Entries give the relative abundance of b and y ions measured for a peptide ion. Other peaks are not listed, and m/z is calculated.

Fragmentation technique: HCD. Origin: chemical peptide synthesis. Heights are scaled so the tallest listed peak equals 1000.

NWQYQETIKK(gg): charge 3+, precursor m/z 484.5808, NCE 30
261.156 610 [y1+]
301.130 880 [b2+]
302.195 40 [y4++]
389.251 1000 [y2+]
429.188 760 [b3+]
430.745 80 [y6++]
502.335 410 [y3+]
512.277 120 [y7++]
592.251 350 [b4+]
603.382 650 [y4+]
669.346 220 [y9++]
720.310 40 [b5+]
732.425 750 [y5+]
860.484 220 [y6+]
1023.547 130 [y7+]

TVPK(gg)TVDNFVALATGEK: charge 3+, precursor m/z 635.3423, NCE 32
147.113 80 [y1+]
201.123 350 [b2+]
276.155 50 [y2+]
333.177 180 [y3+]
434.225 240 [y4+]
505.262 320 [y5+]
540.314 100 [b4+]
618.346 320 [y6+]
689.383 1000 [y7+]
788.451 390 [y8+]
803.925 70 [y14++]
852.452 960 [y15++]
935.520 60 [y9+]
969.500 30 [b8+]
1049.563 50 [y10+]
1116.568 30 [b9+]
1164.589 80 [y11+]
1263.658 40 [y12+]
1364.706 130 [y13+]

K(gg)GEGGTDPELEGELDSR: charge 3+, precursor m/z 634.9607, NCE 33
175.119 40 [y1+]
262.151 480 [y2+]
300.167 30 [b2+]
377.178 130 [y3+]
380.167 30 [b7++]
428.693 50 [b8++]
429.209 100 [b3+]
486.231 30 [b4+]
490.262 220 [y4+]
493.215 50 [b9++]
543.252 40 [b5+]
549.757 30 [b10++]
572.778 90 [y10++]
614.278 20 [b11++]
619.305 120 [y5+]
644.300 80 [b6+]
676.326 1000 [y6+]
759.327 590 [b7+]
805.369 780 [y7+]
856.380 30 [b8+]
918.453 400 [y8+]
985.422 500 [b9+]
1047.495 80 [y9+]
1098.506 70 [b10+]
1144.548 50 [y10+]

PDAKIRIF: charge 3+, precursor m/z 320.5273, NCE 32
166.086 220 [y1+]
206.613 10 [b4++]
213.087 520 [b2+]
279.170 60 [y2+]
284.124 180 [b3+]
338.729 90 [y5++]
341.206 80 [b6++]
374.247 50 [y6++]
412.219 20 [b4+]
431.761 30 [y7++]
435.271 530 [y3+]
548.355 1000 [y4+]
676.450 280 [y5+]
681.404 10 [b6+]
747.488 30 [y6+]

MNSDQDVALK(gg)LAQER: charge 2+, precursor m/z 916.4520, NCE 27
175.119 100 [y1+]
246.091 140 [b2+]
304.162 110 [y2+]
333.123 50 [b3+]
432.220 250 [y3+]
448.150 110 [b4+]
503.257 460 [y4+]
576.208 70 [b5+]
616.341 580 [y5+]
691.235 150 [b6+]
692.881 30 [y11++]
750.394 40 [y12++]
790.304 90 [b7+]
793.910 130 [y13++]
850.932 110 [y14++]
858.479 560 [y6+]
861.341 80 [b8+]
971.563 480 [y7+]
974.425 60 [b9+]
1042.600 1000 [y8+]
1141.669 300 [y9+]
1216.563 80 [b10+]
1256.696 300 [y10+]
1329.647 40 [b11+]
1384.754 100 [y11+]
1400.684 30 [b12+]
1499.781 70 [y12+]
1586.813 60 [y13+]

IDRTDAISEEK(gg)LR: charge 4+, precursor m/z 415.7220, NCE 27
175.119 220 [y1+]
229.118 20 [b2+]
265.674 20 [y3++]
288.203 440 [y2+]
292.491 10 [y6+++]
301.151 70 [b5++]
330.195 30 [y4++]
336.669 60 [b6++]
385.219 20 [b3+]
393.211 20 [b7++]
394.717 20 [y5++]
436.727 40 [b8++]
438.233 220 [y6++]
477.923 10 [y11+++]
486.267 20 [b4+]
494.775 30 [y7++]
530.341 320 [y3+]
601.294 220 [b5+]
659.383 400 [y4+]
672.331 1000 [b6+]
716.381 10 [y11++]
785.415 110 [b7+]
788.426 130 [y5+]
872.447 30 [b8+]
875.458 270 [y6+]
1001.490 20 [b9+]

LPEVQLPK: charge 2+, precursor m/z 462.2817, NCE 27
211.144 30 [b2+]
244.166 60 [y2+]
340.187 10 [b3+]
357.250 20 [y3+]
405.740 1000 [y7++]
485.308 20 [y4+]
567.314 40 [b5+]
584.377 60 [y5+]
680.398 10 [b6+]
713.419 140 [y6+]
810.472 160 [y7+]